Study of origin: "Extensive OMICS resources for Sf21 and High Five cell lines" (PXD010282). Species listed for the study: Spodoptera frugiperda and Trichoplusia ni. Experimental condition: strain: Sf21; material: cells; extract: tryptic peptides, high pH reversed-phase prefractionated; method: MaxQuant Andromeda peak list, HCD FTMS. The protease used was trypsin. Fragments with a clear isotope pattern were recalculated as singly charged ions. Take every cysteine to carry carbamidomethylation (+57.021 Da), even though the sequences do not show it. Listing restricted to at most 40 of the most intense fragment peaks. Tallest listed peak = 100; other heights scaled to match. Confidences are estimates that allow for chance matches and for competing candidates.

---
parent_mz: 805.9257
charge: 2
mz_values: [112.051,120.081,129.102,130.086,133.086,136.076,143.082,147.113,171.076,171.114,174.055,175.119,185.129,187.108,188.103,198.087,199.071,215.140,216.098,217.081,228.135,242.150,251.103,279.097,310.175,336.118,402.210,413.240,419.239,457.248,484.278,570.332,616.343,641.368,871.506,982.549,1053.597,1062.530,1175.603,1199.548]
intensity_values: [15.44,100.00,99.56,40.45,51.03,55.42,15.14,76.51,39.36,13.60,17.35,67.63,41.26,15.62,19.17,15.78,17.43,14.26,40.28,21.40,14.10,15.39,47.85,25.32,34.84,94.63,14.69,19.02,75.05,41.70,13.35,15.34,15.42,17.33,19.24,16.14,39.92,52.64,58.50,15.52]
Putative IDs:
1. NTDNLADLIALFYK 50%
2. NTDNLADIIALFYK 50%
The I/L forms fit the peaks equally well.
Identified fragments for the leading candidate:
  120.081 immonium F
  129.102 y1-H2O
  130.086 y1-NH3
  136.076 immonium Y
  147.113 y1
  188.103 a2
  198.087 b2-H2O
  199.071 b2-NH3
  216.098 b2
  310.175 y2
  413.240 int. LADL
  457.248 y3
  570.332 y4
  641.368 y5
  982.549 y8
  1053.597 y9